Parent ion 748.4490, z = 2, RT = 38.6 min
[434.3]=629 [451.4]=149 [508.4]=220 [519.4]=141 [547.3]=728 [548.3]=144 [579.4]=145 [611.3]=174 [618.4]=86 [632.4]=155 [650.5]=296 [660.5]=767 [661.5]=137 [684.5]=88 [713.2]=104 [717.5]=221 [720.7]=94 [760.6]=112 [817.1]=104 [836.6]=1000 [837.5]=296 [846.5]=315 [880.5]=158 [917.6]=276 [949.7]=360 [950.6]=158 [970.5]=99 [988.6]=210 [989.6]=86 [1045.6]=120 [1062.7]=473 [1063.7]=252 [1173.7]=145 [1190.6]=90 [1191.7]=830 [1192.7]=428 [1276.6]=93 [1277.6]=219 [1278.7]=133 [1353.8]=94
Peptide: [+304.2054]-ELIGEAAGK[+304.2054], near certain
Modifications: an iTRAQ 8-plex tag on the N-terminus and an iTRAQ 8-plex tag on K9 | Molecular formula: C52[13C]14H114N16[15N]2O20 | Calculated mass: 1494.8867 Da | Matched intensity: 70% | Bonds covered: 8 of 8 | Precursor neutral mass: 1494.883 Da | Order not fixed by the main ion series: none
Ions assigned:
434.3: b1
451.4: y1
508.4: y2
519.4: a2
547.3: b2
548.3: b2 M+1
579.4: y3
632.4: a3
650.5: y4
660.5: b3
661.5: b3 M+1
717.5: b4
836.6: y6
837.5: y6 M+1
846.5: b5
917.6: b6
949.7: y7
950.6: y7 M+1
988.6: b7
989.6: b7 M+1
1045.6: b8
1062.7: y8
1063.7: y8 M+1

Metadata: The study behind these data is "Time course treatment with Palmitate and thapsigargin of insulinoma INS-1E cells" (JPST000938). The sample comes from Rattus rattus. Sample conditions: material: INS-1E insulinoma cells; strain: INS-1E. The sample was digested using trypsin. The mass spectrometer used was LTQ Orbitrap Velos, with CID as the fragmentation method. Fragments were measured at unit resolution, so match them within 0.5 m/z.